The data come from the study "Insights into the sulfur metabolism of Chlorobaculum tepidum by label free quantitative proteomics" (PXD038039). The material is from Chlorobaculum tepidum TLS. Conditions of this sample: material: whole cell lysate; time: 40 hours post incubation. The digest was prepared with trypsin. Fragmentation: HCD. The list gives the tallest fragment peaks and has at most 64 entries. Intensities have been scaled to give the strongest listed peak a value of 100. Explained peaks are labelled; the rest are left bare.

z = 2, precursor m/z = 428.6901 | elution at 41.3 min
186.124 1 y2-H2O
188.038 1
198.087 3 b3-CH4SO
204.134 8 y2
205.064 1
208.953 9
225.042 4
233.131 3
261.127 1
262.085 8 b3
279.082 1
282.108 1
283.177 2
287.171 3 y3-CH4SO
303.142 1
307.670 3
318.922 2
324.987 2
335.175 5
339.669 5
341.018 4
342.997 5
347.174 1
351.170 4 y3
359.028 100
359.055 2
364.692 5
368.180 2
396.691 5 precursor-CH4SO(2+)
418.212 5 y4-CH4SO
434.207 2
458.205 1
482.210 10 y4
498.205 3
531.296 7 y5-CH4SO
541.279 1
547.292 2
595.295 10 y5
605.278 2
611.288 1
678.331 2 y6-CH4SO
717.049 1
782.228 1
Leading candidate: GGM[Oxidation]IMM[Oxidation]GK - 55% / GGM[Oxidation]IM[Oxidation]MGK - 45%
The peaks do not settle the modification site.
Protein match: Serine hydroxymethyltransferase (glyA, Q8KC36)
Location: 235-242
Measured neutral mass: 855.366 Da